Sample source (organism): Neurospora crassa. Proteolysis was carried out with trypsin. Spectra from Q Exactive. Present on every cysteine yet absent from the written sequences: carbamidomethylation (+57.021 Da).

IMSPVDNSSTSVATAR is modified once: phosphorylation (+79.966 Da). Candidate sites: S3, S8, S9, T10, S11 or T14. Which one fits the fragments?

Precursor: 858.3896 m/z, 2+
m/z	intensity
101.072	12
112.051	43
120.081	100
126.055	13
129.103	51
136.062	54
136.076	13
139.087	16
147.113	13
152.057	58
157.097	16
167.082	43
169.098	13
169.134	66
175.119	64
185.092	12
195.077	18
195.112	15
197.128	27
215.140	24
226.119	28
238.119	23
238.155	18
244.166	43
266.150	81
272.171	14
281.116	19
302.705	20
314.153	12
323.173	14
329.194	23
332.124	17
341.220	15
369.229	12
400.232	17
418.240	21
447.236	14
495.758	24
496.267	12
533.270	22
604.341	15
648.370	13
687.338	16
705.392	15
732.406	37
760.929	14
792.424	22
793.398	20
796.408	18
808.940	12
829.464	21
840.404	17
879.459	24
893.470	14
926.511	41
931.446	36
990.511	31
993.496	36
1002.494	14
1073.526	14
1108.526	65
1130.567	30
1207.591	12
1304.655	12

y9 at 879.459, y10 at 993.496 and y11 at 1108.526 can be matched with the modification on S3, but not with it on S8. It is S3, and not S9, that fits y9 at 879.459, y10 at 993.496 and y11 at 1108.526. The evidence from y9 at 879.459, y10 at 993.496 and y11 at 1108.526 fits S3 and not T10. The answer is S3, corresponding to IMS[+79.9663]PVDNSSTSVATAR.

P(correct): 99%
Annotated peaks:
1108.526 → y11
175.119 → y1
993.496 → y10
879.459 → y9
329.194 → y3-H2O
792.424 → y8
418.240 → y4
400.232 → y4-H2O
687.338 → y14-H3PO4++
604.341 → y6
705.392 → y7
1207.591 → y12
314.153 → b3-H3PO4
1304.655 → y13